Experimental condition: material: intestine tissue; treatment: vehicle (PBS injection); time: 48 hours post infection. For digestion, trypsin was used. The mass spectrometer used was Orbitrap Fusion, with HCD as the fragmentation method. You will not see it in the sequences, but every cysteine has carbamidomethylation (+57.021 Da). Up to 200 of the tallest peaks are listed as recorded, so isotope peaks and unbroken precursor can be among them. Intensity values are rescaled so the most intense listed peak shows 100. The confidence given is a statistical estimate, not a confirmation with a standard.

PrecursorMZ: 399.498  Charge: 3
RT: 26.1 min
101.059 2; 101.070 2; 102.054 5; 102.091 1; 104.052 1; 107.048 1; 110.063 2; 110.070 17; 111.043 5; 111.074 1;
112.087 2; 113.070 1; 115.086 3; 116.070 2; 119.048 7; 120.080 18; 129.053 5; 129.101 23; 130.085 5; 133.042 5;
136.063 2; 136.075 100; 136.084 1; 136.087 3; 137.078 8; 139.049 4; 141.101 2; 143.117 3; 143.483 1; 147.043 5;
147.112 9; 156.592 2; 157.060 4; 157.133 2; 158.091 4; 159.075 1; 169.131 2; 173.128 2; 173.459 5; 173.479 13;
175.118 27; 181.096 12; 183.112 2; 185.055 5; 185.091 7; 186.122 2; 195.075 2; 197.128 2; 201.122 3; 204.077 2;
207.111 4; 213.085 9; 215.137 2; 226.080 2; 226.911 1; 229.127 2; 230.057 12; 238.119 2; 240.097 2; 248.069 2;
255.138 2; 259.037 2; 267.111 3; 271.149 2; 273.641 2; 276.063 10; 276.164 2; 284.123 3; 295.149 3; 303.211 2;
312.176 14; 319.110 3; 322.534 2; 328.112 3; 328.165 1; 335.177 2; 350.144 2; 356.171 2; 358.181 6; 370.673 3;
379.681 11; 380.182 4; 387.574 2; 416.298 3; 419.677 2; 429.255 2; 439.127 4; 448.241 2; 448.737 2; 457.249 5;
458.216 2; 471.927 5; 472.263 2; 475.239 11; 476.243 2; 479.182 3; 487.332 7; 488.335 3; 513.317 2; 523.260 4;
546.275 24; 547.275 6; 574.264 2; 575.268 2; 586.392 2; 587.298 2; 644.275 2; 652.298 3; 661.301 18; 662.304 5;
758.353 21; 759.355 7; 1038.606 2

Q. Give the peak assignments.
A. 136.075 -> Y immonium; 175.118 -> y(1)+; 546.275 -> y(4)+; 758.353 -> y(6)+; 661.301 -> y(5)+; 110.070 -> H immonium; 312.176 -> y(2)+; 379.681 -> y(6)++; 475.239 -> y(3)+; 276.063 -> internal CD; 213.085 -> internal DP; 137.078 -> Y immonium isotope; 759.355 -> y(6)+ isotope; 185.091 -> internal DP-CO; 547.275 -> y(4)+ isotope; 133.042 -> C(cam) immonium; 662.304 -> y(5)+ isotope; 380.182 -> y(6)++ isotope; 439.127 -> b(3)+; 158.091 -> y(1)-NH3+; 328.112 -> internal DPD; 295.149 -> y(2)-NH3+; 284.123 -> internal PDA; 370.673 -> y(6)-H2O++; 273.641 -> y(4)++; 644.275 -> y(5)-NH3+; 476.243 -> y(3)+ isotope; 248.069 -> internal CD-CO; 156.592 -> y(2)++; 458.216 -> y(3)-NH3+; 112.087 -> R-NH3 immonium; 111.074 -> H immonium isotope

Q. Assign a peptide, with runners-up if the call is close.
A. YCDPDAYHR - 0.99

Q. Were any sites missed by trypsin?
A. No, none.

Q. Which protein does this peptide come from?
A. CCR4-NOT transcription complex subunit 3 (ROHU_036332, A0A498NA39), residues 445 to 453 (shared; other genes: 3).

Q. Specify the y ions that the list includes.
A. y1, y2, y3, y4, y5 and y6.